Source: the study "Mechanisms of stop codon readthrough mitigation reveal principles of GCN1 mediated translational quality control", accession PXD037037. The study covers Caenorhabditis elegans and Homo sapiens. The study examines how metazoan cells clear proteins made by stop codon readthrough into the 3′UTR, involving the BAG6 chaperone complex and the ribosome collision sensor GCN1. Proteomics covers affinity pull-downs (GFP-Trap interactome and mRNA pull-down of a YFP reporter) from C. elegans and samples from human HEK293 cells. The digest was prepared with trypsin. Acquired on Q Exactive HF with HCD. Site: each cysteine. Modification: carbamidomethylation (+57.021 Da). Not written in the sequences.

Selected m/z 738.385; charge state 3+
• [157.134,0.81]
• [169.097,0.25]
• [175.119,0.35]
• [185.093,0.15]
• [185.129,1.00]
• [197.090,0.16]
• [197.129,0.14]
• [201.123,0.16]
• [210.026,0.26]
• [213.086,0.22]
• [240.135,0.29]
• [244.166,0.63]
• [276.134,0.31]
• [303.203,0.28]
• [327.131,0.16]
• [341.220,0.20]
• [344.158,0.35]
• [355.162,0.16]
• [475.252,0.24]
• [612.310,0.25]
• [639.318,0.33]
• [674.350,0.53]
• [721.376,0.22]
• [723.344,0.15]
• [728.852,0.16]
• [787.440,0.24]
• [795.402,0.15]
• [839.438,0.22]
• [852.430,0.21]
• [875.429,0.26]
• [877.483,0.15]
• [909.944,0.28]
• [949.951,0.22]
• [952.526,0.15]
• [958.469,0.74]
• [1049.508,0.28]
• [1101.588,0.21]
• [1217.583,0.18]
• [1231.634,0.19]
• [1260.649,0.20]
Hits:
* ALLPDNSELGNHLVQHGDGVK (secure, 99%)
Modified residues: none
Elemental formula: C95H153N29O32
Explained intensity: 52%
Protein match: 4-hydroxyphenylpyruvate dioxygenase (hpd-1, Q22633)
Position in protein: 73-93
Precursor neutral mass: 2212.133 Da
Assignments: y3 at 303.20, y5 at 475.25, y6 at 612.31, y8 at 839.44, y9 at 952.53, y12 at 1260.65, y15 2+ at 795.40, y16 2+ at 852.43, y17 2+ at 909.94, y18 2+ at 958.47, y18 3+ at 639.32, b2 at 185.13, y7-NH3 at 723.34, y18-NH3 2+ at 949.95, a2 at 157.13, int. PD-CO at 185.09, int. PD at 213.09, int. PDN at 327.13, int. LVQ at 341.22